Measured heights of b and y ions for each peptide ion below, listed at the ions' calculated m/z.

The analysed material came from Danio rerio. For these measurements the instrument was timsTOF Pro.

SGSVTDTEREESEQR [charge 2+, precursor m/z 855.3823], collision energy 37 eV
#1 m/z 232.093 int 85 label b3
#2 m/z 303.178 int 30 label y2
#3 m/z 331.161 int 69 label b4
#4 m/z 432.209 int 58 label b5
#5 m/z 519.252 int 78 label y4
#6 m/z 547.236 int 13 label b6
#7 m/z 648.295 int 13 label y5
#8 m/z 777.337 int 64 label y6
#9 m/z 1062.481 int 100 label y8

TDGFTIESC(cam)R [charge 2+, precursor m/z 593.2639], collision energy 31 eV
#1 m/z 217.082 int 5 label b2
#2 m/z 274.103 int 20 label b3
#3 m/z 335.150 int 11 label y2
#4 m/z 421.172 int 47 label b4
#5 m/z 422.182 int 37 label y3
#6 m/z 522.219 int 30 label b5
#7 m/z 551.224 int 99 label y4
#8 m/z 635.304 int 10 label b6
#9 m/z 664.308 int 100 label y5
#10 m/z 765.356 int 84 label y6
#11 m/z 912.424 int 20 label y7
#12 m/z 969.446 int 11 label y8
#13 m/z 1084.473 int 17 label y9

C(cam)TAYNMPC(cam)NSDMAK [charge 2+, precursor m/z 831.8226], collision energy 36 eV
#1 m/z 218.150 int 45 label y2
#2 m/z 262.086 int 67 label b2
#3 m/z 333.123 int 76 label b3
#4 m/z 349.190 int 100 label y3
#5 m/z 496.186 int 75 label b4
#6 m/z 551.249 int 51 label y5
#7 m/z 610.229 int 31 label b5
#8 m/z 665.292 int 45 label y6
#9 m/z 741.269 int 13 label b6
#10 m/z 922.376 int 52 label y8
#11 m/z 1053.416 int 13 label y9
#12 m/z 1167.459 int 46 label y10

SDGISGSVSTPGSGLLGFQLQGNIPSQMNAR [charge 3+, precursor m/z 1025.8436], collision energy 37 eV
#1 m/z 246.156 int 3 label y2
#2 m/z 260.088 int 2 label b3
#3 m/z 353.669 int 3 label y6^2+
#4 m/z 360.199 int 8 label y3
#5 m/z 373.172 int 3 label b4
#6 m/z 402.195 int 14 label y7^2+
#7 m/z 458.737 int 4 label y8^2+
#8 m/z 460.204 int 4 label b5
#9 m/z 491.239 int 7 label y4
#10 m/z 515.759 int 5 label y9^2+
#11 m/z 517.225 int 4 label b6
#12 m/z 544.269 int 6 label y10^2+
#13 m/z 604.257 int 7 label b7
#14 m/z 608.299 int 6 label y11^2+
#15 m/z 619.298 int 5 label y5
#16 m/z 664.841 int 9 label y12^2+
#17 m/z 703.326 int 15 label b8
#18 m/z 706.330 int 5 label y6
#19 m/z 728.870 int 9 label y13^2+
#20 m/z 790.358 int 10 label b9
#21 m/z 802.404 int 5 label y14^2+
#22 m/z 803.383 int 100 label y7
#23 m/z 830.915 int 7 label y15^2+
#24 m/z 887.457 int 11 label y16^2+
#25 m/z 891.405 int 21 label b10
#26 m/z 916.467 int 7 label y8
#27 m/z 943.999 int 1 label y17^2+
#28 m/z 972.510 int 4 label y18^2+
#29 m/z 988.458 int 3 label b11
#30 m/z 1016.026 int 3 label y19^2+
#31 m/z 1030.510 int 5 label y9
#32 m/z 1044.536 int 2 label y20^2+
#33 m/z 1045.480 int 3 label b12
#34 m/z 1087.531 int 13 label y10
#35 m/z 1093.063 int 18 label y21^2+
#36 m/z 1132.512 int 6 label b13
#37 m/z 1143.587 int 4 label y22^2+
#38 m/z 1187.103 int 8 label y23^2+
#39 m/z 1189.533 int 4 label b14
#40 m/z 1215.590 int 4 label y11
#41 m/z 1236.637 int 4 label y24^2+
#42 m/z 1280.153 int 3 label y25^2+
#43 m/z 1302.617 int 1 label b15
#44 m/z 1308.664 int 1 label y26^2+
#45 m/z 1328.674 int 5 label y12
#46 m/z 1352.180 int 4 label y27^2+
#47 m/z 1415.701 int 3 label b16
#48 m/z 1456.733 int 1 label y13
#49 m/z 1472.723 int 1 label b17

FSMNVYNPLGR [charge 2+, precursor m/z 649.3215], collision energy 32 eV
#1 m/z 232.140 int 73 label y2
#2 m/z 235.108 int 74 label b2
#3 m/z 345.224 int 12 label y3
#4 m/z 366.148 int 31 label b3
#5 m/z 442.277 int 38 label y4
#6 m/z 480.191 int 100 label b4
#7 m/z 556.320 int 66 label y5
#8 m/z 579.260 int 14 label b5
#9 m/z 719.383 int 48 label y6
#10 m/z 742.323 int 12 label b6
#11 m/z 818.452 int 31 label y7
#12 m/z 932.495 int 32 label y8
#13 m/z 1063.535 int 13 label y9

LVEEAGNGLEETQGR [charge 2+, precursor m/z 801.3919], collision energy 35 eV
#1 m/z 213.160 int 78 label b2
#2 m/z 232.140 int 84 label y2
#3 m/z 342.202 int 52 label b3
#4 m/z 360.199 int 98 label y3
#5 m/z 461.247 int 86 label y4
#6 m/z 471.245 int 100 label b4
#7 m/z 542.282 int 39 label b5
#8 m/z 590.289 int 19 label y5
#9 m/z 599.304 int 33 label b6
#10 m/z 713.346 int 42 label b7
#11 m/z 719.332 int 52 label y6
#12 m/z 770.368 int 50 label b8
#13 m/z 832.416 int 42 label y7
#14 m/z 883.452 int 75 label b9
#15 m/z 889.437 int 50 label y8
#16 m/z 1003.480 int 16 label y9
#17 m/z 1060.502 int 83 label y10
#18 m/z 1131.539 int 17 label y11
#19 m/z 1141.537 int 42 label b11
#20 m/z 1260.582 int 20 label y12
#21 m/z 1370.643 int 14 label b13
#22 m/z 1389.624 int 50 label y13

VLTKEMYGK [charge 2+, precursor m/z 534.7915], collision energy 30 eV
#1 m/z 367.198 int 100 label y3
#2 m/z 498.238 int 41 label y4
#3 m/z 571.345 int 12 label b5
#4 m/z 627.281 int 50 label y5
#5 m/z 702.385 int 19 label b6
#6 m/z 755.376 int 83 label y6
#7 m/z 856.423 int 51 label y7
#8 m/z 922.470 int 20 label b8
#9 m/z 969.507 int 40 label y8

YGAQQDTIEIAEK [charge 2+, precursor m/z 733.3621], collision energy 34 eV
#1 m/z 292.129 int 49 label b3
#2 m/z 347.193 int 35 label y3
#3 m/z 420.188 int 51 label b4
#4 m/z 460.277 int 51 label y4
#5 m/z 548.246 int 96 label b5
#6 m/z 589.319 int 16 label y5
#7 m/z 702.403 int 100 label y6
#8 m/z 803.451 int 58 label y7
#9 m/z 877.405 int 56 label b8
#10 m/z 918.478 int 89 label y8
#11 m/z 1046.536 int 21 label y9
#12 m/z 1119.532 int 16 label b10

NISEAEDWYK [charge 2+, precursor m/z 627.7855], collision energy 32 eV
#1 m/z 228.134 int 18 label b2
#2 m/z 310.176 int 35 label y2
#3 m/z 315.166 int 8 label b3
#4 m/z 444.209 int 8 label b4
#5 m/z 496.255 int 62 label y3
#6 m/z 611.282 int 23 label y4
#7 m/z 740.325 int 29 label y5
#8 m/z 811.362 int 74 label y6
#9 m/z 940.405 int 59 label y7
#10 m/z 1027.437 int 100 label y8
#11 m/z 1140.521 int 39 label y9

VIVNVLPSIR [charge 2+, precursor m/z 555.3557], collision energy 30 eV
#1 m/z 426.271 int 10 label b4
#2 m/z 472.288 int 89 label y4
#3 m/z 525.340 int 13 label b5
#4 m/z 585.372 int 100 label y5
#5 m/z 684.440 int 34 label y6
#6 m/z 798.483 int 51 label y7
#7 m/z 897.552 int 68 label y8
#8 m/z 1010.636 int 33 label y9

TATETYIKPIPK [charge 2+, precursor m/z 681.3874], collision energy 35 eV
#1 m/z 244.166 int 15 label y2
#2 m/z 403.182 int 53 label b4
#3 m/z 454.302 int 36 label y4
#4 m/z 504.230 int 85 label b5
#5 m/z 582.397 int 100 label y5
#6 m/z 667.293 int 29 label b6
#7 m/z 695.481 int 18 label y6
#8 m/z 858.545 int 20 label y7
#9 m/z 959.592 int 73 label y8
#10 m/z 1118.609 int 29 label b10
#11 m/z 1189.683 int 53 label y10

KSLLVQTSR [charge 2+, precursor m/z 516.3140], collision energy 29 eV
#1 m/z 262.151 int 18 label y2
#2 m/z 329.218 int 34 label b3
#3 m/z 363.199 int 41 label y3
#4 m/z 442.302 int 22 label b4
#5 m/z 491.257 int 45 label y4
#6 m/z 541.371 int 16 label b5
#7 m/z 590.326 int 71 label y5
#8 m/z 669.429 int 15 label b6
#9 m/z 703.410 int 100 label y6
#10 m/z 816.494 int 52 label y7
#11 m/z 857.509 int 4 label b8
#12 m/z 903.526 int 88 label y8